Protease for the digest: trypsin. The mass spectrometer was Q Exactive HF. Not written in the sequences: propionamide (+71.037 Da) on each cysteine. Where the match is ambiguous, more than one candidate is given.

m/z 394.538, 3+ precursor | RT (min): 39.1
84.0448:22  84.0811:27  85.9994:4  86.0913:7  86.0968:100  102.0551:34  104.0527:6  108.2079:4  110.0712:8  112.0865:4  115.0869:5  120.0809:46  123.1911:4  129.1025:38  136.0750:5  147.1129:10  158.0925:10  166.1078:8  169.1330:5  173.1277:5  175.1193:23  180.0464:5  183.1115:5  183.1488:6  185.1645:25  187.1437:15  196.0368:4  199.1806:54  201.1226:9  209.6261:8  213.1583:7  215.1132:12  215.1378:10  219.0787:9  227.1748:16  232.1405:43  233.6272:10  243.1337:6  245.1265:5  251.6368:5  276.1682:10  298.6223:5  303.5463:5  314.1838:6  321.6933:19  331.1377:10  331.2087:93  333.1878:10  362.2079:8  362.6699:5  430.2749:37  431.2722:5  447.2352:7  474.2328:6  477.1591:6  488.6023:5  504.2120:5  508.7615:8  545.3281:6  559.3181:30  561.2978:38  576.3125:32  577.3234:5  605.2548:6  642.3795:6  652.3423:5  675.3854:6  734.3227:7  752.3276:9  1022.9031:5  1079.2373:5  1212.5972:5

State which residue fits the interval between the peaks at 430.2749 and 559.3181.
The step is 129.0432; glutamate (E) has residue mass 129.0426 and matches it.

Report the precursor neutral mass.
Taking the proton mass 1.00728 off the m/z and then multiplying by 3 gives 1180.592 Da.

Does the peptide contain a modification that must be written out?
No.

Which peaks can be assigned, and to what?
175.12  y1 +R
232.14  y2 +G
331.21  y3 +V
166.11  y3^2
430.27  y4 +V
559.32  y5 +E
276.17  b2 +FK
752.33  b6
158.09  y1-17
215.11  y2-17
314.18  y3-17
508.76  y9-18^2
734.32  b6-18
84.04  immonium E-18
84.08  immonium K-17
102.06  immonium E
104.05  immonium M
112.09  immonium R-17
120.08  immonium F

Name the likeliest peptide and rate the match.
#1 FKSMEEVVGR (0.98)